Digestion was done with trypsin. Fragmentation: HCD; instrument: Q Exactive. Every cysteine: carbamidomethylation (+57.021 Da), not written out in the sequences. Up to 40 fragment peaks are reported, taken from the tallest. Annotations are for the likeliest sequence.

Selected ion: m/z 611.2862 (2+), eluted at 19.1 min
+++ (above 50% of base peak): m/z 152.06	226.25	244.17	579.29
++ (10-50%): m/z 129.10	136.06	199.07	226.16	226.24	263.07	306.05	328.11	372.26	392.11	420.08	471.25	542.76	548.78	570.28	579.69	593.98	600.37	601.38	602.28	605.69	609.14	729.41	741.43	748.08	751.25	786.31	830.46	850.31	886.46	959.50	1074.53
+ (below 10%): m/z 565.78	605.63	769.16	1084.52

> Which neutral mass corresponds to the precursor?
It comes to 1220.558 Da, via (m/z − 1.00728) × 2.

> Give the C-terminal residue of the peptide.
That is lysine (K).

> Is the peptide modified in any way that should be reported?
Yes, it is modified: oxidation on M1.

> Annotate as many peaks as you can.
mz,ion
244.17,y2
579.29,parent-CH4SO^2+
830.46,y7
263.07,b2
959.50,y8
129.10,y1-H2O
372.26,y3
729.41,y6
1074.53,y9
602.28,parent-H2O^2+
392.11,b3
226.16,y2-H2O
850.31,b7
199.07,b2-CH4SO
751.25,b6
471.25,y8-H2O^2+
600.37,y5
328.11,b3-CH4SO
786.31,b7-CH4SO

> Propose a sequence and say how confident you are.
1. M[Oxidation]DETEEVKPK (firm, 99%)

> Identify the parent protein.
FAM10 family protein At4g22670 (At4g22670, Q93YR3), residues 67 to 76 (shared; other genes: 1).